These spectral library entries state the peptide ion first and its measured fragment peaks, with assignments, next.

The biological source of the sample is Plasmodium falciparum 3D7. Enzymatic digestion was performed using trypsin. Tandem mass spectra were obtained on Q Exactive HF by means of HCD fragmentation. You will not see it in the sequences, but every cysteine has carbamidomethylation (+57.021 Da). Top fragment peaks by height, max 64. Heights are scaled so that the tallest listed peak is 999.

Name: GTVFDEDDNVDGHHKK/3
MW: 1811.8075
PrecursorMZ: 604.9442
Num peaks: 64
129.102 654 y1-H2O
130.086 307 y1-NH3
131.081 188 a2
136.076 342
141.066 214 b2-H2O
147.113 511 y1
158.092 154
159.076 272 b2
169.097 99
173.128 146
175.119 588
201.123 178
202.083 106
203.103 119
212.139 111
217.080 112
219.115 137
219.150 192
220.496 451
220.523 153
229.118 89
235.108 163
240.134 443 b3-H2O
245.076 183
247.074 117
260.197 266
262.140 116
263.102 268
266.160 215
271.177 182
275.207 135 y2
276.072 120
318.111 294
339.104 417
341.120 656
342.214 181
344.145 325
345.147 451
371.075 132
373.093 92
375.222 154
376.227 169
391.235 90
412.268 220 y3
430.239 122
490.281 999
491.253 101
504.183 157
560.151 239
575.267 138
582.778 124 y10++
587.166 101
587.289 123
588.276 164
647.293 142 y11++
704.809 255 y12++
721.373 351 y6
769.341 116 y13-H2O++
778.344 236 y13++
820.439 139 y7
934.484 133 y8
961.465 130
1049.504 98 y9
1164.534 124 y10
Estimated confidence: 99%

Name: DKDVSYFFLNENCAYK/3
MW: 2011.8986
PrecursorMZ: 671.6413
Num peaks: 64
147.113 494 y1
157.097 466
167.081 164
185.092 360
209.092 195
219.568 338
219.595 752
223.108 173
226.082 187 int NE-H2O
226.118 329 b2-H2O
232.074 162 int CA
233.165 262 int FL-CO
244.093 359 int NE
244.128 281 b2
261.156 197 int FL
264.133 211
267.148 184
275.081 248 int NC
282.145 368
283.142 185
310.175 517 y2
318.176 265
341.144 162 b3-H2O
346.118 260 int NCA
353.217 177
359.155 455 b3
363.203 329 y3-H2O
381.213 575 y3
398.168 173 int SYF
415.186 175
432.220 173
433.203 198
458.219 203 b4
464.251 278
482.258 161
506.223 237 y8++
541.243 413 y4
545.250 274 b5
546.283 176
574.214 210
593.287 205
593.789 383
641.277 209
655.283 454 y5
664.364 288
682.376 299
690.303 170 b6-H2O
708.320 499 b6
784.318 349 y6
785.334 202
811.434 264
829.445 286
855.384 342 b7
881.349 367 y7-NH3
898.370 999 y7
991.466 177
992.445 178
994.422 181 y8-NH3
1002.440 186 b8
1011.450 385 y8
1071.488 174
1088.524 362
1089.510 414
1186.554 174
Estimated confidence: 99%

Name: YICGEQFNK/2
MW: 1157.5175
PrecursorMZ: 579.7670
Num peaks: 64
84.045 132 Imm-E-H2O
84.081 383 Imm-K-NH3
86.097 803 Imm-L/I
87.056 70 Imm-N
97.029 62
101.071 114 Imm-Q
102.055 111 Imm-E
110.072 112
112.087 44
113.071 68
115.087 43
120.081 136 Imm-F
129.066 39
129.102 451 y1-H2O
130.086 135 y1-NH3
133.043 139 Imm-C(cam)
136.076 999 Imm-Y
141.102 78
147.113 202 y1
155.081 42
161.091 45
169.098 89
175.119 143
183.112 43
185.165 134
189.087 53
197.128 67
199.144 43
201.124 44
210.026 48
213.159 102
218.059 48 int CG
218.150 40
219.795 331
226.118 77
249.160 623 a2
261.156 103 y2
262.151 39
277.154 59 b2
289.161 64
301.142 98
315.129 55 int GEQ
347.100 97 int CGE
361.075 53
365.219 44
371.173 40
389.075 51
408.225 95 y3
457.150 42
475.162 120 int CGEQ
489.120 62
504.203 46
519.251 50 y4-NH3
527.209 41
530.204 51
533.110 65
536.281 42 y4
539.212 81
621.300 65
722.347 93 y6
758.413 45
865.355 46 y7-NH3
882.378 209 y7
1135.270 58
Estimated confidence: 99%

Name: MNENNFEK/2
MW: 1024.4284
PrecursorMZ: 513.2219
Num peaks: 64
72.081 204
74.061 72
84.045 97 Imm-E-H2O
84.081 392 Imm-K-NH3
85.029 35
86.097 272
87.056 64 Imm-N
88.040 72
89.072 49
97.029 41
101.071 35
102.055 88 Imm-E
104.053 999 Imm-M
109.029 30
110.072 132
112.087 30
116.071 32
120.081 215 Imm-F
125.071 36
127.039 40
127.086 30
129.102 352 y1-H2O
130.086 181 y1-NH3
136.076 148
147.113 253 y1
155.082 37
169.098 34
169.133 185
173.092 33
175.119 130
181.060 32
187.107 43
197.128 100
199.071 30
201.069 138
220.093 269
229.064 69 b2-NH3
229.093 47
240.135 35
244.092 66
246.089 72 b2
258.144 87 y2-H2O
276.157 75 y2
339.113 37
340.125 67 int NEN-H2O
358.136 47 int NEN
376.161 37 int NNF
423.228 69 y3
487.192 35
494.811 31
502.828 36
519.294 30
530.808 56
537.265 55 y4
619.247 32
634.286 30 y5-NH3
651.307 64 y5
762.352 50 y6-H2O
780.355 82 y6
790.336 38
825.363 33
828.321 46
877.369 81 y7-NH3
894.395 92 y7
Estimated confidence: 99%

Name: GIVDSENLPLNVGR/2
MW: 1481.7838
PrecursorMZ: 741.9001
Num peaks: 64
102.055 39 Imm-E
120.081 24
129.102 26
136.076 47
143.118 361 a2
147.113 20
169.097 40
169.133 42
171.113 268 b2
175.119 98 y1
185.165 76 int IV-CO
187.107 30 int VD-CO
197.128 32
203.066 26 int DS
213.160 48 int IV
215.101 51 int VD
217.081 47 int SE
219.721 63
219.748 88
225.160 28
228.135 31 int NL
232.140 143 y2
244.093 28 int EN
247.107 39
265.118 34
270.181 47 b3
285.155 22
302.135 26 int VDS
314.097 21
325.187 71 int NLP
331.127 42 int SEN
331.208 65 y3
396.262 22
413.165 23
424.252 43 int PLNV
428.224 34 y4-NH3
445.252 68 y4
446.152 32 int DSEN
456.213 29
474.274 26
558.333 32 y5
559.239 41
619.352 40
638.366 60 y6-NH3
655.388 999 y6
698.298 25 b7-NH3
706.384 21
707.388 34
768.474 166 y7
793.410 41
794.428 45
828.406 27 b8
865.489 26 y8-NH3
882.516 267 y8
921.474 36
922.486 54
931.510 23
1011.562 122 y9
1081.565 28 y10-NH3
1098.591 258 y10
1195.598 36 y11-H2O
1196.584 38 y11-NH3
1213.618 299 y11
1312.688 80 y12
Estimated confidence: 99%